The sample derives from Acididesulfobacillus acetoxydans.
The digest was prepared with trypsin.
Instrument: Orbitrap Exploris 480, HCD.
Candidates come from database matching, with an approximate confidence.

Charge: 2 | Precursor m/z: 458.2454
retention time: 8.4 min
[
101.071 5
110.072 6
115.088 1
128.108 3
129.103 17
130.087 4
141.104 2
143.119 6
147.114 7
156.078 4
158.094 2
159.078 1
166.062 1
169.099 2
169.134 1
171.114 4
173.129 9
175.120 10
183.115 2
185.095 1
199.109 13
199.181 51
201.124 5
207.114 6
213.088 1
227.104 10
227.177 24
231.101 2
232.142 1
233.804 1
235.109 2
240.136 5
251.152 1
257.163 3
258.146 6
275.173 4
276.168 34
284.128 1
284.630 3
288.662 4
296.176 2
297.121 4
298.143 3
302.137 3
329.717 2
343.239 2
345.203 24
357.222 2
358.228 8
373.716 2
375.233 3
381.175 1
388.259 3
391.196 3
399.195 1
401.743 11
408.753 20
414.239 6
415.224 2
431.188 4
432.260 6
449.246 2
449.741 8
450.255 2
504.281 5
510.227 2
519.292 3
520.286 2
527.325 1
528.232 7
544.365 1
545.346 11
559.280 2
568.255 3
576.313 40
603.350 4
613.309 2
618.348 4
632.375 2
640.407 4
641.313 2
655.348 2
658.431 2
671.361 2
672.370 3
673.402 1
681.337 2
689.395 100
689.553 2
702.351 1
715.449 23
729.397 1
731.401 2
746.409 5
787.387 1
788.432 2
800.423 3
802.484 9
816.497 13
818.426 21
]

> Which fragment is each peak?
147.114 y1 +K; 275.173 y2 +Q; 388.259 y3 +I; 618.348 y5 +TE; 689.395 y6 +A; 818.426 y7 +E; 227.104 b2 +PE; 298.143 b3 +A; 399.195 b4 +T; 528.232 b5 +E; 641.313 b6 +I; 129.103 y1-H2O; 130.087 y1-NH3; 257.163 y2-H2O; 258.146 y2-NH3; 672.370 y6-NH3; 800.423 y7-H2O; 381.175 b4-H2O; 510.227 b5-H2O; 199.109 a2; 449.246 p-H2O(2+); 284.128 internal EAT-H2O; 302.137 internal EAT; 415.224 internal ATEI; 101.071 immonium Q

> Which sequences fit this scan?
PEATEIQK [99%]

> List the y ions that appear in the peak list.
y1, y2, y3, y5, y6 and y7.

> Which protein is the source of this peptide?
UDP-N-acetylmuramoyl-L-alanyl-D-glutamate--2,6-diaminopimelate ligase (murE, A0A8S0VYC2), residues 162 to 169.

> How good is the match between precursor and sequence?
Taking 458.2427 as the calculated m/z, the error equals +5.8 ppm.